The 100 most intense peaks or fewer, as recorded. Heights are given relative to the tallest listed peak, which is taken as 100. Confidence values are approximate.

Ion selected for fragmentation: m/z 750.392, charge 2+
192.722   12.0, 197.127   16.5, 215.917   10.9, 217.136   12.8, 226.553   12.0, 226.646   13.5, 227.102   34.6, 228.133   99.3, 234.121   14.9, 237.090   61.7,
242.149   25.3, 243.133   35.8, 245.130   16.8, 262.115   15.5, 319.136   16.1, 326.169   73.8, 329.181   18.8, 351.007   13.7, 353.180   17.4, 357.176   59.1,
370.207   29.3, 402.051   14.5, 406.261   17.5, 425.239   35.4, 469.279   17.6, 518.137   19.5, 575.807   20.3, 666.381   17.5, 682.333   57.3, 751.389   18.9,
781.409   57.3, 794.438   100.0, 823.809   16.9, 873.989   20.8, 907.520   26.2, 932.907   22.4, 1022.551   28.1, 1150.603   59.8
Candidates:
1. GGLEPEVVLQQLMS - 99%
Modified residues: none; Chemical formula: C65H110N16O22S; Explained intensity: 53%; Backbone bonds with an ion: 7 of 13; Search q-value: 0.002; From protein: Serine/threonine-protein kinase/endoribonuclease IRE2 (ERN2, Q76MJ5); Position in protein: 610-623; Organism: Homo sapiens; Precursor neutral mass: 1498.769 Da; Termini: one end was not made by the enzyme; Stretches of unproven order: G1-L3, P5-V7, L9-Q10, M13-S14
Labelled peaks:
m/z 228.133: b_3
m/z 237.090: y_2
m/z 326.169: internal-PEV
m/z 329.181: a_4
m/z 357.176: b_4
m/z 370.207: internal-LQQ
m/z 425.239: internal-PEVV
m/z 469.279: internal-VLQQ
m/z 666.381: internal-PEVVLQ
m/z 682.333: b_7
m/z 781.409: b_8
m/z 1022.551: b_10
m/z 1150.603: b_11

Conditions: Biological source: Homo sapiens. Recorded for this sample: strain: LS174T; material: colon epithelial cell line. Protease used: trypsin. Spectra were acquired on Q Exactive. Fragment m/z values are singly charged equivalents where a charge could be assigned, and as recorded otherwise.